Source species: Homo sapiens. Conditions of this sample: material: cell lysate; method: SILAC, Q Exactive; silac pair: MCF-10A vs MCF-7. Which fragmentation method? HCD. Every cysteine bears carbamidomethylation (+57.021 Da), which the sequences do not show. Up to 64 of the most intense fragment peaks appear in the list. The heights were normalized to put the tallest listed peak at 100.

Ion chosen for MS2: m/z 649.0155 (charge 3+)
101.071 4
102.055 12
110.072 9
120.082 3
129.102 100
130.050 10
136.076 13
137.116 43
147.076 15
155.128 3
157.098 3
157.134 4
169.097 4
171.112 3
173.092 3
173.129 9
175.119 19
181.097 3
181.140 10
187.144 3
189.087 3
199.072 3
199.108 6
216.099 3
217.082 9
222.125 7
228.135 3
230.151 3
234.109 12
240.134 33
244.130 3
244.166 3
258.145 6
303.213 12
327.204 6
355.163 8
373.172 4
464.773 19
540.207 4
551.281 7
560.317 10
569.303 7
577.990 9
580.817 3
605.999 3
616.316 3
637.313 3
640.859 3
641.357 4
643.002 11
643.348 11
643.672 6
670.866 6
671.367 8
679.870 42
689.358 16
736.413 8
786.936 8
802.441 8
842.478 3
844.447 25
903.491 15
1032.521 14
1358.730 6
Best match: EKN[Deamidated]TLPTKETIEQEKR (99%)
Modified residues: deamidation on N3
Elemental formula: C82H141N23O31
Calculated mass: 1944.0164 Da
Intensity explained: 47%
Bond coverage: 12 of 15
Precursor neutral mass: 1944.025 Da
Residues the ladder does not order: P6-T7, K8-E9, Q13-E14
Matched peaks: 101.071 -> immonium Q, 102.055 -> a1, 171.112 -> internal PT-CO, 175.119 -> y1, 181.097 -> internal PT-H2O, 189.087 -> internal N[Deamidated]T-CO, 199.072 -> internal N[Deamidated]T-H2O, 199.108 -> internal PT, 217.082 -> internal N[Deamidated]T, 230.151 -> a2, 240.134 -> b2-H2O, 244.130 -> internal KN[Deamidated], 258.145 -> b2, 303.213 -> y2, 327.204 -> internal PTK, 355.163 -> b3-H2O, 373.172 -> b3, 560.317 -> y4, 580.817 -> y9++, 605.999 -> y15+++, 643.002 -> parent-H2O+++, 670.866 -> y11-H2O++, 671.367 -> y11-H2O++ isotope, 679.870 -> y11++, 689.358 -> y5, 736.413 -> y12++, 786.936 -> y13++, 802.441 -> y6, 844.447 -> y14++, 903.491 -> y7, 1358.730 -> y11